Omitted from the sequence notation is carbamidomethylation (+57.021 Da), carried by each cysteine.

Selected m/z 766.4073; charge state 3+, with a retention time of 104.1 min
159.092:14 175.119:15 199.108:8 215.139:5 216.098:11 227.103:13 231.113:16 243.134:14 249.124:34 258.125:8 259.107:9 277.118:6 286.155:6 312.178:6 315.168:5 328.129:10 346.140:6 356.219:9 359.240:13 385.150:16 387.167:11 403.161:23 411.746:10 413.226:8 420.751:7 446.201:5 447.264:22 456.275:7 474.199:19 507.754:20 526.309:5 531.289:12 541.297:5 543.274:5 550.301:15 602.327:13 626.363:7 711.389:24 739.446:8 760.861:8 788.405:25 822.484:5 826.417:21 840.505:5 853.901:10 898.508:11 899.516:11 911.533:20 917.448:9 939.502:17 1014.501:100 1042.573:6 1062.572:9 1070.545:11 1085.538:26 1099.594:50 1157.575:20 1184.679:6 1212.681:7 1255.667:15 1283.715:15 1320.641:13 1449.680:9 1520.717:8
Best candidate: VRPSSVLTAMGIAPEWAGDAIR
Match probability: 0.99
Formula: C101H165N29O30S
Calculated monoisotopic mass: 2296.1998 Da
Mass error: +0.1 ppm
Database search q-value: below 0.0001
From protein: Cysteine desulfurase (Pden_3963, A1B935)
Protein positions: 295-316
Observed mass: 2296.200 Da
Fragment annotation:
159.092 14 imm W
175.119 15 y1
199.108 8 internal PE-CO
215.139 5 internal LT
216.098 11 unassigned
227.103 13 internal PE
231.113 16 unassigned
243.134 14 unassigned
249.124 34 unassigned
258.125 8 internal WA
259.107 9 unassigned
277.118 6 unassigned
286.155 6 unassigned
312.178 6 unassigned
315.168 5 unassigned
328.129 10 unassigned
346.140 6 unassigned
356.219 9 unassigned
359.240 13 y3
385.150 16 unassigned
387.167 11 internal EWA
403.161 23 unassigned
411.746 10 b8-H2O++
413.226 8 unassigned
420.751 7 b8++
446.201 5 unassigned
447.264 22 b9-H2O++
456.275 7 b9++
474.199 19 unassigned
507.754 20 y9++
526.309 5 unassigned
531.289 12 y5
541.297 5 b11-H2O++
543.274 5 y10++
550.301 15 b11++
602.327 13 y6
626.363 7 b6
711.389 24 unassigned
739.446 8 b7
760.861 8 unassigned
788.405 25 y7
822.484 5 b8-H2O
826.417 21 unassigned
840.505 5 unassigned
853.901 10 unassigned
898.508 11 unassigned
899.516 11 unassigned
911.533 20 b9
917.448 9 y8
939.502 17 unassigned
1014.501 100 y9
1042.573 6 b10
1062.572 9 unassigned
1070.545 11 unassigned
1085.538 26 y10
1099.594 50 b11
1157.575 20 unassigned
1184.679 6 a12
1212.681 7 b12
1255.667 15 unassigned
1283.715 15 b13
1320.641 13 unassigned
1449.680 9 unassigned
1520.717 8 unassigned
Apparently also in the isolation window: EFSGAVWAEYSMLDGQLTHR, charge 3, m/z 766.36; its peaks: 277.12 -> b2, 312.18 -> y2, 413.23 -> y3, 526.31 -> y4, 711.39 -> y6, 826.42 -> y7, 939.50 -> y8, 1070.55 -> y9, 1157.58 -> y10, 1320.64 -> y11, 1449.68 -> y12, 1520.72 -> y13

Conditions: Taxon: Paracoccus denitrificans PD1222. Protein digestion was performed with trypsin. Mass spectrometer used: Q Exactive.